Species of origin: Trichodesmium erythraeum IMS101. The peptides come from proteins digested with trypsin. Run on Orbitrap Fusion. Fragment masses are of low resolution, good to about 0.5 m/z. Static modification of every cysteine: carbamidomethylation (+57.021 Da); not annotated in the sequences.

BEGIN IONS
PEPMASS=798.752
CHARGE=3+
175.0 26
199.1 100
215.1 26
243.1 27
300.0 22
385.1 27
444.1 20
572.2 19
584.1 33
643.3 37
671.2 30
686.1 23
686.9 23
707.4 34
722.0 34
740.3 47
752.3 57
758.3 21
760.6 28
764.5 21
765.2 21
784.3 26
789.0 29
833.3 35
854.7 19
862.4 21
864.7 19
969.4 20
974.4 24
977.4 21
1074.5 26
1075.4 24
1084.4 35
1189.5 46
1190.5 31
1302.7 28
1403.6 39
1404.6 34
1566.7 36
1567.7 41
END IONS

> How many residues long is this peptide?
Number of residues: 22.

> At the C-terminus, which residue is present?
Arginine, R.

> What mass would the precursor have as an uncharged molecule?
2393.234 Da, i.e. (m/z − 1.00728) × 3.

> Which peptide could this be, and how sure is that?
LIGGTGDDVYTIDSTKDIIIER, 99%

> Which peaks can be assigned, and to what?
175.0 is y1; 199.1 is a2; 444.1 is y7²⁺; 643.3 is y5; 740.3 is y6-H2O; 758.3 is y6; 784.3 is y13²⁺; 833.3 is y14²⁺; 969.4 is y8-H2O; 977.4 is y17²⁺; 1074.5 is y9 or b11-H2O; 1084.4 is y20²⁺; 1189.5 is y10; 1190.5 is y10 iso1; 1302.7 is y11; 1403.6 is y12; 1404.6 is y12 iso1; 1566.7 is y13; 1567.7 is y13 iso1

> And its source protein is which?
Periplasmic protein TonB links inner and outer membranes-like (Tery_2593, Q111N4), residues 955 to 976.

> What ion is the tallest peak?
Identity of m/z 199.1: a2 - the first 2 residues (LI), charge 1+, minus CO.

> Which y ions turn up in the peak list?
y1, y5, y6, y7, y10, y11, y12, y13, y14, y17 and y20.